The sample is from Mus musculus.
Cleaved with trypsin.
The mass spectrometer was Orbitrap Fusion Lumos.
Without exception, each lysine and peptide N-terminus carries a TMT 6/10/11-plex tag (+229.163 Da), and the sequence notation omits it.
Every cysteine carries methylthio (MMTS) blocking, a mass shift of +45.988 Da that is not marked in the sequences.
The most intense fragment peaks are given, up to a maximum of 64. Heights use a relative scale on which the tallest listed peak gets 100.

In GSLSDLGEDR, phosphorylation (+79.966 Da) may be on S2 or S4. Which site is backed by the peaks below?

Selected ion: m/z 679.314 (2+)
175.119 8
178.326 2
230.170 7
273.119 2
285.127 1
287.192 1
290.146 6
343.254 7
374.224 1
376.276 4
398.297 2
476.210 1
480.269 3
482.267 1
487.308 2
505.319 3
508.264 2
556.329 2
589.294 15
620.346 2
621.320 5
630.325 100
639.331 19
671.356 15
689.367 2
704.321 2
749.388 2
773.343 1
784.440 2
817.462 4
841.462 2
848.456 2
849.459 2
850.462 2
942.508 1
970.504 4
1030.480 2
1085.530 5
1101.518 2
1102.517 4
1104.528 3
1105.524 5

Modified at S4: GSLS[Phospho]DLGEDR. b(2) at 374.224 and b(3) at 487.308 will fit S4 but will not fit S2.

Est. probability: 0.99
Assignments:
  175.119 y(1)
  290.146 y(2)
  476.210 y(4)
  589.294 y(5)
  704.321 y(6)
  287.192 b(1)
  374.224 b(2)
  487.308 b(3)
  273.119 y(2)-NH3
  773.343 y(7)-H3PO4
  556.329 b(4)-H3PO4
  671.356 b(5)-H3PO4
  784.440 b(6)-H3PO4
  841.462 b(7)-H3PO4
  970.504 b(8)-H3PO4
  1085.530 b(9)-H3PO4
  630.325 parent-H3PO4 2+
  230.170 tag ion